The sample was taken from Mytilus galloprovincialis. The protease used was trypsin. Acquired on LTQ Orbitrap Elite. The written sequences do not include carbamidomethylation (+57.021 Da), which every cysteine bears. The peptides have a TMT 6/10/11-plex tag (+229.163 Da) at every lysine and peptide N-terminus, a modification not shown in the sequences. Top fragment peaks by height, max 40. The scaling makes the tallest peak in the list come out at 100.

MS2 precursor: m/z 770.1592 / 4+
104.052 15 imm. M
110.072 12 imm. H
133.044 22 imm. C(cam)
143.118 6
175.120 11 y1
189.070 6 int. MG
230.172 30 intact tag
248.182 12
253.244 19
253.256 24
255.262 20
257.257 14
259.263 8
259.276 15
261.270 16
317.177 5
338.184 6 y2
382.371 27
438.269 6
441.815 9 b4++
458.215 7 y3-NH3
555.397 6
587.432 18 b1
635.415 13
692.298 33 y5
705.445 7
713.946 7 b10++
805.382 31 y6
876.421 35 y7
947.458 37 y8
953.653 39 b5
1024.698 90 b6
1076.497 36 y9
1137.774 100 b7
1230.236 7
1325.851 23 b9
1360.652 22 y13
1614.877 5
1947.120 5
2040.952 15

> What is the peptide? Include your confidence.
  KPVVAAIMGTCMGGGLEAALGCHYR (prob. 0.99)